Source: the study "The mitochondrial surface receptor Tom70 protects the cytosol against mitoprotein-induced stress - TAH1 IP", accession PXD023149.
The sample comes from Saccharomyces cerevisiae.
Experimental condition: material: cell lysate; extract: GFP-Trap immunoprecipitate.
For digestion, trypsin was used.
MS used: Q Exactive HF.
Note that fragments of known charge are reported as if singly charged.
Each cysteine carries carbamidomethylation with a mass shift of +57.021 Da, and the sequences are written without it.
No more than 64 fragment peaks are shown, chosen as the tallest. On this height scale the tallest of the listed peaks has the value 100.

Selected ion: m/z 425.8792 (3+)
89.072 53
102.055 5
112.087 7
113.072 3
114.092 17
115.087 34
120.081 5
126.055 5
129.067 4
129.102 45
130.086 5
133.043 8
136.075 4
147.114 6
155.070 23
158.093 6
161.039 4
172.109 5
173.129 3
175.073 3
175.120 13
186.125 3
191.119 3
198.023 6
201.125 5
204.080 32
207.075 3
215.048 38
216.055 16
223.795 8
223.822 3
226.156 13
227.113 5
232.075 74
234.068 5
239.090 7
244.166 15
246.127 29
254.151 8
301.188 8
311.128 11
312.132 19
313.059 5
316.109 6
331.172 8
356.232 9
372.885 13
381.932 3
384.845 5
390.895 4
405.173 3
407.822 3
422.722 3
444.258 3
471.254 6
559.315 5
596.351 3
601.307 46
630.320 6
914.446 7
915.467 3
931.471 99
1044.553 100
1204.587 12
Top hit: ACISSRPGQSGR
How sure: 0.99
PTMs: only the fixed ones
Molecular formula: C49H86N20O18S
Matched intensity: 47%
Bonds covered: 6 of 11
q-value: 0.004
Protein: Small ribosomal subunit protein eS8A (RPS8A, P0CX39)
Protein positions: 167-178
Species: Saccharomyces cerevisiae
Observed mass: 1274.616 Da
Peptide ends: one end was not made by the enzyme
What each peak is: 1044.553 -> y10; 931.471 -> y9; 232.075 -> b2; 601.307 -> y6; 204.080 -> a2; 175.120 -> y1; 1204.587 -> y11; 133.043 -> imm C(cam); 331.172 -> internal SSR; 112.087 -> imm R-17; 914.446 -> y9-17; 158.093 -> y1-17; 201.125 -> internal IS; 444.258 -> internal ISSR; 175.073 -> internal SS; 173.129 -> internal IS-28; 422.722 -> y8^2+